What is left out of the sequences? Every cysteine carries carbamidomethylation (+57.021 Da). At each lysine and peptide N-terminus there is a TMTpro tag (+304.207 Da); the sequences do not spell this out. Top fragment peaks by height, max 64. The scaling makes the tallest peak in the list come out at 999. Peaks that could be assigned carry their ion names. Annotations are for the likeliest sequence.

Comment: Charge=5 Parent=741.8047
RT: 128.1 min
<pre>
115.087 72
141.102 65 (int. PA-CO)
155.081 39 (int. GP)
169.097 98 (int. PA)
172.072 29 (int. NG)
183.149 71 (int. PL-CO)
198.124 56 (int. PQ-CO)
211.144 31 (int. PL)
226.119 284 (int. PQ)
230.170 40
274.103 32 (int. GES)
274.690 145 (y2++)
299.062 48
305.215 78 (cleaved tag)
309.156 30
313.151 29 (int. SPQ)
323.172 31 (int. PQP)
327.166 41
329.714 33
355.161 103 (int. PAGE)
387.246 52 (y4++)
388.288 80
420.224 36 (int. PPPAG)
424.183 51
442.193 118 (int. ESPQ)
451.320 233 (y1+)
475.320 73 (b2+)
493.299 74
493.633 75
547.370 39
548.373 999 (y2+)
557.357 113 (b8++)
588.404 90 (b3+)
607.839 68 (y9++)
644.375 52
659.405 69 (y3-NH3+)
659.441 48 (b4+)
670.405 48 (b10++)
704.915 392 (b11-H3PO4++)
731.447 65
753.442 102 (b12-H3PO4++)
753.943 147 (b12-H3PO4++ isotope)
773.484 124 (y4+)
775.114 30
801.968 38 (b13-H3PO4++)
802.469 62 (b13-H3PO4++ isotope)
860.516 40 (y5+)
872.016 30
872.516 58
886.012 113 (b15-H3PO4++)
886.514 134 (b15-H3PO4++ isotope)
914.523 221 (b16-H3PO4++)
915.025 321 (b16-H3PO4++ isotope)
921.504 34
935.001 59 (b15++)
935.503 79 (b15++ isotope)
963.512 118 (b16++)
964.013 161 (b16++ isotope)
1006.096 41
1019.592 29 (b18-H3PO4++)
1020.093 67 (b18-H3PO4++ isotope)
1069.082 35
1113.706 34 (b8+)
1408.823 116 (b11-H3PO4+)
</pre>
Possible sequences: {"GLLAQGLRPES[Phospho]PPPAGPLLNGAPAGESPQPK": "high, 99%"}
Mods: phosphorylation on S11
Theoretical neutral mass: 3703.9948 Da
Backbone bonds with an ion: 12 of 30
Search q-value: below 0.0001
Protein: Protein Niban 2 (NIBAN2, Q96TA1)
Protein's organism: Homo sapiens

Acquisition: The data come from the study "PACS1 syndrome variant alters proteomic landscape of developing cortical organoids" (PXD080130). Species of origin: Homo sapiens. Conditions of this sample: material: cortical organoids. Proteins were cut into peptides with trypsin. Fragmentation by HCD; spectra measured on Orbitrap Fusion Lumos.